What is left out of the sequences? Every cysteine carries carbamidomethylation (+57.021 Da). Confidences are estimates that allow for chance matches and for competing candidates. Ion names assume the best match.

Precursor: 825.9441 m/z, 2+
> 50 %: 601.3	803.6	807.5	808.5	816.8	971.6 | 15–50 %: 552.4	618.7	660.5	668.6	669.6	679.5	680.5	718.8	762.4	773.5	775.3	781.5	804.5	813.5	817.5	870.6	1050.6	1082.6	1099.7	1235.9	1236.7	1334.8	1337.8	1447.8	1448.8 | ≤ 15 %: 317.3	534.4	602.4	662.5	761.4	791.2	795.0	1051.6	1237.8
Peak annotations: none
Sequence: no reliable match
Observed mass: 1649.874 Da

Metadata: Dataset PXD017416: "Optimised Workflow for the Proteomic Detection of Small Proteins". Sample species: Bacillus subtilis subsp. subtilis str. 168. Sample details: strain: 168 trp+; material: cells; extract: trypsin digest; method: LTQ Orbitrap Elite, CID. The digestion used trypsin. Ions fragmented via CID. Fragments were measured at unit resolution, so match them within 0.5 m/z.